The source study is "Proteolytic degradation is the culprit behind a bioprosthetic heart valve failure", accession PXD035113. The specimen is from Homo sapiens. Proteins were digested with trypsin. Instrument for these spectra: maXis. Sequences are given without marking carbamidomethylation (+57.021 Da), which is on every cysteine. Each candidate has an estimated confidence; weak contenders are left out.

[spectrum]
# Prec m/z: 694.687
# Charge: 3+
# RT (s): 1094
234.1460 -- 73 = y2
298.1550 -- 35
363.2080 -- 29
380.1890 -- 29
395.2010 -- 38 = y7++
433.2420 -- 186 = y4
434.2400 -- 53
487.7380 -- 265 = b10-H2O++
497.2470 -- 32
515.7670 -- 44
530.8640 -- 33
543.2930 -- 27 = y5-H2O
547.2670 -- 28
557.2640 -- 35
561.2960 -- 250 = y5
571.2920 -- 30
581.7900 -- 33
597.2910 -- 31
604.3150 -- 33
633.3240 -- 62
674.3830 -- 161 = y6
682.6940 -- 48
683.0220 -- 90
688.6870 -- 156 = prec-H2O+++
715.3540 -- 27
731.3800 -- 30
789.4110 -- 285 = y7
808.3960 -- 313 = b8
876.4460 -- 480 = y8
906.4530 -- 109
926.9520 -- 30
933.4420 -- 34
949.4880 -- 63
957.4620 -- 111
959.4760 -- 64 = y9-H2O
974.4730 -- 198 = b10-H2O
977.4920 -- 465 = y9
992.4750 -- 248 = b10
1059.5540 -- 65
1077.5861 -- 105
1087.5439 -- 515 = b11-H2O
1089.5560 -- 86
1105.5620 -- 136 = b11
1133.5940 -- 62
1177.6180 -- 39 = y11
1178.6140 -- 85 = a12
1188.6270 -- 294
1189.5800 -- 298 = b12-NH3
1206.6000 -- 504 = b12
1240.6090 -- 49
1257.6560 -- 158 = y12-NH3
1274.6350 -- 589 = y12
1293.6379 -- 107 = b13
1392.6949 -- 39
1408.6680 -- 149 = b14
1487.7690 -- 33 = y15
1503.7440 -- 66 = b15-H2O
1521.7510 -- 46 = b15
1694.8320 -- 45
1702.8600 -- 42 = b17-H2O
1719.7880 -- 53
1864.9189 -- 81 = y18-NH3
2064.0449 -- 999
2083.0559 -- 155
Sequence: TVHEQVGGPSLTSDLQAQSK 99%
PTMs: none | Chemical formula: C87H144N26O33 | Monoisotopic mass: 2081.0389 Da | Matched intensity: 67% | Protein: Vitronectin (VTN, P04004) | Location: 88-107 | Species: Homo sapiens | Precursor neutral mass: 2081.039 Da | Cleavage: one end was not made by the enzyme | Order not fixed by the main ion series: T1-Q5, V6-G8, A17-Q18, S19-K20